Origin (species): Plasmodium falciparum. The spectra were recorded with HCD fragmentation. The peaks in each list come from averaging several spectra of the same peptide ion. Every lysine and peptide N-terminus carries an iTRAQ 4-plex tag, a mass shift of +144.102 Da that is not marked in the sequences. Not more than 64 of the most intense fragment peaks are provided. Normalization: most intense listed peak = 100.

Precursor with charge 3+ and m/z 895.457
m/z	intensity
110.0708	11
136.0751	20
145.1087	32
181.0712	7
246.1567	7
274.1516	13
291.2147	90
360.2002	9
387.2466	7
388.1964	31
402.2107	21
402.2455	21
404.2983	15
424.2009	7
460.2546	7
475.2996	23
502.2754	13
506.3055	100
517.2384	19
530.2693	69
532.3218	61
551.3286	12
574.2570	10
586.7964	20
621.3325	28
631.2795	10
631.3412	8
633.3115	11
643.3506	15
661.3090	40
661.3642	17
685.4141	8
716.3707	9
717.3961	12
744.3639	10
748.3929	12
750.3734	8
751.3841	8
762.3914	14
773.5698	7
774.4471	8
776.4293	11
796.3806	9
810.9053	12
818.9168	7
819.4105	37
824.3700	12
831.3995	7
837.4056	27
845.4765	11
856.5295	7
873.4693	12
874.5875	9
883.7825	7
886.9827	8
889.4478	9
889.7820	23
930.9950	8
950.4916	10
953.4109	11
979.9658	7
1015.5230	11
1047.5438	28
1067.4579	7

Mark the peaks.
291.2147 = y1 +K; 506.3055 = y3 +SQ; 621.3325 = y4 +D; 750.3734 = y5 +E; 837.4056 = y6 +S; 950.4916 = y7 +L; 1047.5438 = y8 +P; 717.3961 = y10++ +KN; 930.9950 = y14++; 274.1516 = b1 +E; 402.2107 = b2 +Q; 530.2693 = b3 +Q; 661.3090 = b4 +M; 824.3700 = b5 +Y; 953.4109 = b6 +E; 1067.4579 = b7 +N; 762.3914 = b10++ +ALK; 819.4105 = b11++ +N; 402.2455 = y2-NH3; 810.9053 = b11-NH3++; 246.1567 = a1; 502.2754 = a3; 633.3115 = a4; 796.3806 = a5; 889.4478 = prec-H2O+++; 889.7820 = prec-NH3+++; 387.2466 = internal KN; 136.0751 = Y immonium; 145.1087 = intact tag

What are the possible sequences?
EQQMYENALKNPLSEDSQK - high, 99%